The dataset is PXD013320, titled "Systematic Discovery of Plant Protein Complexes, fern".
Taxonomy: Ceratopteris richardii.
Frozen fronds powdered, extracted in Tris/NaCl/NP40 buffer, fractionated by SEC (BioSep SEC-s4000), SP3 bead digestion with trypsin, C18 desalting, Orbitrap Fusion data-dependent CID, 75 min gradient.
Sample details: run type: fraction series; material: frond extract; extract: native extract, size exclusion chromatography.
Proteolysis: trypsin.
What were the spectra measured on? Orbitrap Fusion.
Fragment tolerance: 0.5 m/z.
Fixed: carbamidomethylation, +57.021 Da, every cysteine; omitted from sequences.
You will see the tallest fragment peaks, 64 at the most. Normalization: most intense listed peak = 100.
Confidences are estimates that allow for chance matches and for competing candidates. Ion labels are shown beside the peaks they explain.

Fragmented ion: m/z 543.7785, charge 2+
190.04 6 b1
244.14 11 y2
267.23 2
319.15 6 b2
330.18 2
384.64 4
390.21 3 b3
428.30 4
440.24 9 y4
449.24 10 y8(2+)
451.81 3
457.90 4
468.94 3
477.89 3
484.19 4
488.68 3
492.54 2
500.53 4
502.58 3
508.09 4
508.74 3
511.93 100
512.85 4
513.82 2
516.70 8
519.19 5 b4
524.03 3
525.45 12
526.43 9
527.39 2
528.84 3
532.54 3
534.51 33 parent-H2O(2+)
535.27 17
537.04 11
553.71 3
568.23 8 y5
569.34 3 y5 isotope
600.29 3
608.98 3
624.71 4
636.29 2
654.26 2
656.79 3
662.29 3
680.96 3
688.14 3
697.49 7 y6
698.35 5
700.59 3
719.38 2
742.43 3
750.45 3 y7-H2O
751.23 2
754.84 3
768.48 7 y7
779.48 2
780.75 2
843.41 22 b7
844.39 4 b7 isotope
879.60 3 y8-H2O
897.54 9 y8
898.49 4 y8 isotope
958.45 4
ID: (ac)-M(ox)EAEKPVPK (confidence 0.99)
Calculated mass: 1085.5427 Da
Intensity explained: 35%
Backbone bonds with an ion: 6 of 8
Protein match: Nudix hydrolase domain-containing protein (KP509_19G041600, A0A8T2SJM2)
Organism: Ceratopteris richardii
Observed mass: 1085.542 Da
Order not shown by the fragments: P6-V7, P8-K9